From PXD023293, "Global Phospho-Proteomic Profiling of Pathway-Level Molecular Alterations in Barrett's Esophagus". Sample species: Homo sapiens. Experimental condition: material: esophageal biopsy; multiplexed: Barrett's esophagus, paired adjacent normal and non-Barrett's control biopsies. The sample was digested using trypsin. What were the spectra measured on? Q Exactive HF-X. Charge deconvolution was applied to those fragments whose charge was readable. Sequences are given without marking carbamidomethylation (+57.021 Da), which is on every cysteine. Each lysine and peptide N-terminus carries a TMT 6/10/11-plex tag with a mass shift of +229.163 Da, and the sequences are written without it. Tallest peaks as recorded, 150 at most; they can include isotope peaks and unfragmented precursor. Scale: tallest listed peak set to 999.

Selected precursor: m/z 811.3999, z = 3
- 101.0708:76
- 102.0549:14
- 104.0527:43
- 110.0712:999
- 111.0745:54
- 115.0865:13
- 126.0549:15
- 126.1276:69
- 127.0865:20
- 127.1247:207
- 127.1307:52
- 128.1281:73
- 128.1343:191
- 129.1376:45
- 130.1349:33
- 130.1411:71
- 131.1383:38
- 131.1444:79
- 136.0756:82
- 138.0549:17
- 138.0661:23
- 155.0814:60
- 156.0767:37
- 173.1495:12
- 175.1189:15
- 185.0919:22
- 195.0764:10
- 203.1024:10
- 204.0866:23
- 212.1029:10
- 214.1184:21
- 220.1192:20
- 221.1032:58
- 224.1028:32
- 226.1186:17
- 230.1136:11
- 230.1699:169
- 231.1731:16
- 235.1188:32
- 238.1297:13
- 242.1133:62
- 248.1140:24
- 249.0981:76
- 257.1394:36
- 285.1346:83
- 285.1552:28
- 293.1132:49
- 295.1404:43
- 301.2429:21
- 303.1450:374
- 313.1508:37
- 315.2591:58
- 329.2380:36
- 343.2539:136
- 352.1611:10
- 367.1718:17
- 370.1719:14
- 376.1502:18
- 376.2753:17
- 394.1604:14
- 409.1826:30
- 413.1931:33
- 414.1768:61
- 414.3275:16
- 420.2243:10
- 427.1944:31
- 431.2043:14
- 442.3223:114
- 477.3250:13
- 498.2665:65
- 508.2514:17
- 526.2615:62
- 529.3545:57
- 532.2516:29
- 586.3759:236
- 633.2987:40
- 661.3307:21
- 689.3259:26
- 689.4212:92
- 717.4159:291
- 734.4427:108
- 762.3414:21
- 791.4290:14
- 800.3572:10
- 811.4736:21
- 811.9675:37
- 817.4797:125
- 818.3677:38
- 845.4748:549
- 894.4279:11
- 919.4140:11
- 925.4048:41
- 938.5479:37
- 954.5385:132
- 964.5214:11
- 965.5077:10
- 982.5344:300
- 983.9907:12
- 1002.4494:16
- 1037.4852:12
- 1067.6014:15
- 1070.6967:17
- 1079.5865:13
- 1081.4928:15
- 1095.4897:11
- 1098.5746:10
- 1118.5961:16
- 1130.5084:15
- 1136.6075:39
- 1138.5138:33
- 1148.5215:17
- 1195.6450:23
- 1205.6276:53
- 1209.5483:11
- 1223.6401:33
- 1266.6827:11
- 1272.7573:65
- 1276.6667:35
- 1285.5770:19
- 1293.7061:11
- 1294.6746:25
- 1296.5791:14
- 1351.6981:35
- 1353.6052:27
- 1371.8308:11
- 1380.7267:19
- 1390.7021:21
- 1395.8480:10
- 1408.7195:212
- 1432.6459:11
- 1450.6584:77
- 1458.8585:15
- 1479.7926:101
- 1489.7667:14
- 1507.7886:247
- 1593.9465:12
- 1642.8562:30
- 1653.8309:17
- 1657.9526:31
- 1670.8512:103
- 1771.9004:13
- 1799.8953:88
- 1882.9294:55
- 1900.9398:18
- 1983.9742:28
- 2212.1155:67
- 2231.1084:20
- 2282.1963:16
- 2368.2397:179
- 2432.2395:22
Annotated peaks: 303.1450 (y2); 431.2043 (y3); 532.2516 (y4); 633.2987 (y5); 762.3414 (y6); 925.4048 (y7); 1081.4928 (y9); 1138.5138 (y10); 1209.5483 (y11); 1296.5791 (y12); 1353.6052 (y13); 1450.6584 (y14); 343.2539 (b1); 442.3223 (b2); 529.3545 (b3); 586.3759 (b4); 717.4159 (b5); 845.4748 (b6); 982.5344 (b7); 1079.5865 (b8); 1136.6075 (b9); 1223.6401 (b10); 1294.6746 (b11); 1351.6981 (b12); 1408.7195 (b13); 1507.7886 (b14); 1670.8512 (b15); 1799.8953 (b16); 1900.9398 (b17); 285.1346 (y2-H2O); 413.1931 (y3-H2O); 414.1768 (y3-NH3); 1432.6459 (y14-H2O); 964.5214 (b7-H2O); 965.5077 (b7-NH3); 1118.5961 (b9-H2O); 1205.6276 (b10-H2O); 1276.6667 (b11-H2O); 1390.7021 (b13-H2O); 1489.7667 (b14-H2O); 1653.8309 (b15-NH3); 1882.9294 (b17-H2O); 1983.9742 (b18-H2O); 315.2591 (a1); 414.3275 (a2); 689.4212 (a5); 817.4797 (a6); 954.5385 (a7); 1195.6450 (a10); 1266.6827 (a11); 1380.7267 (a13); 1479.7926 (a14); 1642.8562 (a15); 1771.9004 (a16); 127.0865 (internal PG-CO); 155.0814 (internal PG); 185.0919 (internal TT-H2O); 203.1024 (internal TT); 212.1029 (internal TQ-H2O); 214.1184 (internal GGV); 224.1028 (internal PGS-H2O); 230.1136 (internal TQ); 235.1188 (internal HP); 242.1133 (internal PGS); 285.1552 (internal AGGV); 293.1132 (internal YE); 313.1508 (internal PGSA); 367.1718 (internal TQH); 370.1719 (internal PGSAG); 376.1502 (internal YET-H2O); 394.1604 (internal YET); 427.1944 (internal PGSAGG); 101.0708 (imm. Q); 102.0549 (imm. E); 104.0527 (imm. M); 110.0712 (imm. H); 136.0756 (imm. Y); 230.1699 (whole tag); 126.1276 (reporter); 127.1247 (reporter); 127.1307 (reporter); 128.1281 (reporter); 128.1343 (reporter); 129.1376 (reporter); 130.1349 (reporter); 130.1411 (reporter); 131.1383 (reporter); 131.1444 (reporter); 111.0745 (imm. H M+1); 231.1731 (whole tag M+1)
Leading candidate: LVSGMQHPGSAGGVYETTQHF
Assignment confidence: high, 99%
Modified residues: only the fixed ones; Elemental formula: C104[13C]4H163N28[15N]O33S; Calculated monoisotopic mass: 2431.1793 Da; Mass error: -0.6 ppm; Protein: Protein ERGIC-53 (LMAN1, P49257); Protein positions: 416-436; Observed mass: 2431.178 Da; Cleavage: one end was not made by the enzyme; Residues the ladder does not order: H20-F21